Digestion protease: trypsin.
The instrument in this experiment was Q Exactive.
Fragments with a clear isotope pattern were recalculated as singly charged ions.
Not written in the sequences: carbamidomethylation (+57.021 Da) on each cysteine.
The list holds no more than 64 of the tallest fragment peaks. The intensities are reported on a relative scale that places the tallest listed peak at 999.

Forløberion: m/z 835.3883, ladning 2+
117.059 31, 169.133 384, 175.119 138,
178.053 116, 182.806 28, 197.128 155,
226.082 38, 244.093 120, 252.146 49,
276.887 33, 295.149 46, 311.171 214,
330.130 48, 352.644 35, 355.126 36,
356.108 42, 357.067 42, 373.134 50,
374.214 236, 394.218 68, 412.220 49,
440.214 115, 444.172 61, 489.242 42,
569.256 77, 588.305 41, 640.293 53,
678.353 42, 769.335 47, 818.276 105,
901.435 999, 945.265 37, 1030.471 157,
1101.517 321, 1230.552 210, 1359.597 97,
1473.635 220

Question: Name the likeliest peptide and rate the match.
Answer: PVNEEAEPSEVDAAGR
Confidence: very high, 99%

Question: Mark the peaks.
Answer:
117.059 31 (?), 169.133 384 (a_2+), 175.119 138 (y_1+),
178.053 116 (?), 182.806 28 (?), 197.128 155 (b_2+),
226.082 38 (int NE-H2O), 244.093 120 (int NE), 252.146 49 (?),
276.887 33 (?), 295.149 46 (?), 311.171 214 (b_3+),
330.130 48 (int EEA), 352.644 35 (?), 355.126 36 (int NEE-H2O),
356.108 42 (?), 357.067 42 (?), 373.134 50 (int NEE),
374.214 236 (y_4+), 394.218 68 (?), 412.220 49 (a_4+),
440.214 115 (b_4+), 444.172 61 (int NEEA), 489.242 42 (y_5+),
569.256 77 (b_5+), 588.305 41 (y_6+), 640.293 53 (b_6+),
678.353 42 (?), 769.335 47 (b_7+), 818.276 105 (?),
901.435 999 (y_9+), 945.265 37 (?), 1030.471 157 (y_10+),
1101.517 321 (y_11+), 1230.552 210 (y_12+), 1359.597 97 (y_13+),
1473.635 220 (y_14+)